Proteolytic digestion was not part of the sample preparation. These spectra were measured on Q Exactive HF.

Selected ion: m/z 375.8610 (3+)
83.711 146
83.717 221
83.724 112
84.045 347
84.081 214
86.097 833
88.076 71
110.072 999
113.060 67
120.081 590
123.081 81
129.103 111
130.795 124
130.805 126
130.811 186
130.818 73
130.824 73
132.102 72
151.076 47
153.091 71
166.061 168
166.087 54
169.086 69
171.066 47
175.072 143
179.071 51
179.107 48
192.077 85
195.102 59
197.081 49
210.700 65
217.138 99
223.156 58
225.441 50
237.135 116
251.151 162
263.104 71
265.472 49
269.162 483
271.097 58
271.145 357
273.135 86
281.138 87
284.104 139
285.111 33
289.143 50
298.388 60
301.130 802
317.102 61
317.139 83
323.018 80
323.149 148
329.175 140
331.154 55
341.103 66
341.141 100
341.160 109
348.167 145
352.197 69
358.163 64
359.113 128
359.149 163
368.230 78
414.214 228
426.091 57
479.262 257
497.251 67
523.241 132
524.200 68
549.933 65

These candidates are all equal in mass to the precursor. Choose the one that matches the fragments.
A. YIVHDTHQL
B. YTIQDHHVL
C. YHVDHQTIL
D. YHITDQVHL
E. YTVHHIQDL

D
b and y ions matched in the spectrum: 1 for A, 2 for B, 2 for C, 5 for D and 1 for E.

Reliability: very high, 99%
Peak identities:
110.072  Imm-H
86.097  Imm-L/I
301.130  b2
269.162  y2
84.045  Imm-Q-17
479.262  y4-17
414.214  b3
251.151  y2-18
273.135  a2
368.230  y3
132.102  y1
352.197  HIT internal
497.251  b4-18